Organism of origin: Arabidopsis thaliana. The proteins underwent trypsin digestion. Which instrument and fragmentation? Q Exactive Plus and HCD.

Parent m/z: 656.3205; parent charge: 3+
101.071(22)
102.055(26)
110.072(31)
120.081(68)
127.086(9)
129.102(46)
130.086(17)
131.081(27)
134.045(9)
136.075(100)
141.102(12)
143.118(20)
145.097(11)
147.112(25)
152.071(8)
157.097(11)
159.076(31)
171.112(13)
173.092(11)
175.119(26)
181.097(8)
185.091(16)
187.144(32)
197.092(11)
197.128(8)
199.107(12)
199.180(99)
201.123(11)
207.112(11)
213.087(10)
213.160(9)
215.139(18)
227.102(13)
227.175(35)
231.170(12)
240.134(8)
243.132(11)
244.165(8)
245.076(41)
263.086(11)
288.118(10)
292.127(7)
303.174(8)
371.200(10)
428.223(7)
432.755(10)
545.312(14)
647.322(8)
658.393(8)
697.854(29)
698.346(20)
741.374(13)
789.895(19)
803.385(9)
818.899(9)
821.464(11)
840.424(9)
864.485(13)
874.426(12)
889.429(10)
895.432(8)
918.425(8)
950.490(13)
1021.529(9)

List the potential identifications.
{"SAETPSPEFAEYIK[GG]QR": "secure"}

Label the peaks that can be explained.
101.07 immonium Q | 102.06 immonium E | 120.08 immonium F | 131.08 a2+ | 136.08 immonium Y | 159.08 b2+ | 175.12 y1+ | 288.12 b3+ | 303.17 y2+ | 545.31 y3+ | 658.39 y4+ | 697.85 y10++ | 741.37 y11++ | 789.90 y12++ | 821.46 y5+ | 840.42 y13++ | 950.49 y6+ | 1021.53 y7+

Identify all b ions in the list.
b2 and b3.

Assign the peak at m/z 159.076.
The signal at m/z 159.076 is annotated b2+: the first 2 residues (SA), charge 1+.

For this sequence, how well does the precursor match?
theoretical_mz=656.3217; error=-1.8 ppm.